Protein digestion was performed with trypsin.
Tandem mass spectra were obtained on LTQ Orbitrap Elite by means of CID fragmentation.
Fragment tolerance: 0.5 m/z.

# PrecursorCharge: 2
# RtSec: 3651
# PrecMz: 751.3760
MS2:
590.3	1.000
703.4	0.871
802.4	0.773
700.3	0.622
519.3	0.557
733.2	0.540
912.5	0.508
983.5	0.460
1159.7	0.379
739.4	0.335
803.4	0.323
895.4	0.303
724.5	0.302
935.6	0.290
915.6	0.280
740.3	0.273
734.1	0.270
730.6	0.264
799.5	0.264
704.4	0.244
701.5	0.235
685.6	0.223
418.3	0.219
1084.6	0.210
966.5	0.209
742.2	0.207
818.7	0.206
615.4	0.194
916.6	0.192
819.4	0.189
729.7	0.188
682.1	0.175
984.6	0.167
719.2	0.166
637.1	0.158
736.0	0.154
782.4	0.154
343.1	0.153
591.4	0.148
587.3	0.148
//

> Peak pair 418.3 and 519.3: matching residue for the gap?
Observed 101.0, residue mass 101.0, matched to threonine (T).

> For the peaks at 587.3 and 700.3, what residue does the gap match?
The gap is 113.0, which matches leucine or isoleucine (L/I), residue mass 113.1.

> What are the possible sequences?
NDIDEIVIATDAGR
Reliability: confident, 99%

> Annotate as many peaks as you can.
590.3 -> y6; 703.4 -> y7; 802.4 -> y8; 700.3 -> b6; 519.3 -> y5; 912.5 -> b8; 983.5 -> b9; 1159.7 -> y11; 803.4 -> y8 13C; 915.6 -> y9; 799.5 -> b7; 704.4 -> y7 13C; 701.5 -> b6 13C; 418.3 -> y4; 1084.6 -> b10; 966.5 -> b9-17; 742.2 -> p-18^2+; 916.6 -> y9 13C; 984.6 -> b9 13C; 637.1 -> y12^2+; 782.4 -> b7-17; 343.1 -> b3; 591.4 -> y6 13C; 587.3 -> b5

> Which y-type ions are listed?
y4, y5, y6, y7, y8, y9, y11 and y12.

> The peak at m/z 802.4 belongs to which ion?
m/z 802.4 corresponds to y8, i.e. the last 8 residues (VIATDAGR), charge 1+.